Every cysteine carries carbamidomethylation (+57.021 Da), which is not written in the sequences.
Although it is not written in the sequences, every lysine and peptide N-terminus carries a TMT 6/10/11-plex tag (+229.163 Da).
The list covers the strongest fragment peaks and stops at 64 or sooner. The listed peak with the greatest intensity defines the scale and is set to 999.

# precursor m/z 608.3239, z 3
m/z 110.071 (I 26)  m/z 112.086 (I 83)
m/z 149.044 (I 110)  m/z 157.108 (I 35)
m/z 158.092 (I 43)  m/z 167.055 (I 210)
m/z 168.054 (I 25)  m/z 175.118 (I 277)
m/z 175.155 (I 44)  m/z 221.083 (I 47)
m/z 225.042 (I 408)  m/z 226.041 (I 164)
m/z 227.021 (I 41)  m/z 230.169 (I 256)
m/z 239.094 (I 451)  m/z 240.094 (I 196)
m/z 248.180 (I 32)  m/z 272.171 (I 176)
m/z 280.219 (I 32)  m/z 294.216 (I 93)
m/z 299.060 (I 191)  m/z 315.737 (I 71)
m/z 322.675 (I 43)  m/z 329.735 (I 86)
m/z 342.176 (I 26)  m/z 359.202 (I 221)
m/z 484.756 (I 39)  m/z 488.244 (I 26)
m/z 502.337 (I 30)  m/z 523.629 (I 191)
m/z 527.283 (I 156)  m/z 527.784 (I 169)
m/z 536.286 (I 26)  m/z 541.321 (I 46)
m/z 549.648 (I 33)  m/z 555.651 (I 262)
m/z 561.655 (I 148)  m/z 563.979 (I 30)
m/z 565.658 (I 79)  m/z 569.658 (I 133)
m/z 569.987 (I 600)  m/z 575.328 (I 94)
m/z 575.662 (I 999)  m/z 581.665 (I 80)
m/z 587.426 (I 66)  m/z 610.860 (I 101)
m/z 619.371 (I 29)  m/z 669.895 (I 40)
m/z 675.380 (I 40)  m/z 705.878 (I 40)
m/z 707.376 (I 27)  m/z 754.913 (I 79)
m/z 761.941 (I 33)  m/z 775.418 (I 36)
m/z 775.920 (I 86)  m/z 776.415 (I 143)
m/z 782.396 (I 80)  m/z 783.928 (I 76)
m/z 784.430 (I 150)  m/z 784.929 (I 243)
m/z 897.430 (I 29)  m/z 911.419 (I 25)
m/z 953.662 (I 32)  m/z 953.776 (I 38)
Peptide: KAPS(+79.97)GAEREPSR
Confidence: almost certain
Formula: C68[13C]8H130N21[15N]2O26P; Mass error: -0.3 ppm; Share of listed intensity explained: 29%; Bonds covered: 6 of 11; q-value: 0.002; From protein: Uncharacterized protein (CHLRE_12g559300v5, A0A2K3D5L1); Protein positions: 101-112; Species: Chlamydomonas reinhardtii; Observed mass: 1821.950 Da
Explained peaks:
- immonium R-NH3, 112.086
- y1-H2O, 157.108
- y1-NH3, 158.092
- y1, 175.118
- tag ion, 230.169
- b1++, 294.216
- y5++, 322.675
- b2++, 329.735
- y3-NH3, 342.176
- y3, 359.202
- y4, 488.244
- b7-H3PO4++, 541.321
- prec-H3PO4+++, 575.662
- b1, 587.426
- b8-H3PO4++, 619.371

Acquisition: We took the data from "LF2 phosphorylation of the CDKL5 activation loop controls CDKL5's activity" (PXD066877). The sample analysed here came from Chlamydomonas reinhardtii. Recorded for this sample: method: TMT 6-plex, Q Exactive Plus. Proteolysis: trypsin. The data were collected using HCD fragmentation.